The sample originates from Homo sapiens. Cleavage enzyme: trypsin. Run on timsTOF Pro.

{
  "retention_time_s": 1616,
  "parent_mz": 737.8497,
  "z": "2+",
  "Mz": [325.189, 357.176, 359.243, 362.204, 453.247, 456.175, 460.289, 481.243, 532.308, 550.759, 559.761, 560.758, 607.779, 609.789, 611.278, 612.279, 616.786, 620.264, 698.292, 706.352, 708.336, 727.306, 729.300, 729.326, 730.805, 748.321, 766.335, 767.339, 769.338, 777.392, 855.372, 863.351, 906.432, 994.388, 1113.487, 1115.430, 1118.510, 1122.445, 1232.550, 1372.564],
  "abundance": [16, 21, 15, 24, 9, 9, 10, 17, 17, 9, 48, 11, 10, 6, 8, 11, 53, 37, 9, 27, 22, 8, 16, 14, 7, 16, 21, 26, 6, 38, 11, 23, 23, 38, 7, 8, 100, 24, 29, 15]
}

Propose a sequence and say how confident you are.
LENPDEAC[+71.0371]AVSQK [99%]

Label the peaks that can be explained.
[(362.204, "y3"), (532.308, "y5"), (706.352, "y6"), (777.392, "y7"), (906.432, "y8"), (1118.510, "y10"), (559.761, "y10^2"), (1232.550, "y11"), (616.786, "y11^2"), (357.176, "b3"), (698.292, "b6"), (769.338, "b7"), (1113.487, "b10"), (550.759, "y10-H2O^2"), (607.779, "y11-H2O^2"), (729.326, "prec-NH3^2")]

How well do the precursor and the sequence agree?
The m/z should be 737.8458 in theory, so the error is +5.3 ppm.

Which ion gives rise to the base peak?
m/z: 1118.510 | Ion: y10 | Description: the last 10 residues (PDEACAVSQK), charge 1+

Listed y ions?
y3, y5, y6, y7, y8, y10 and y11.

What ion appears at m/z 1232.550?
It is y11 at m/z 1232.550: the last 11 residues (NPDEACAVSQK), charge 1+.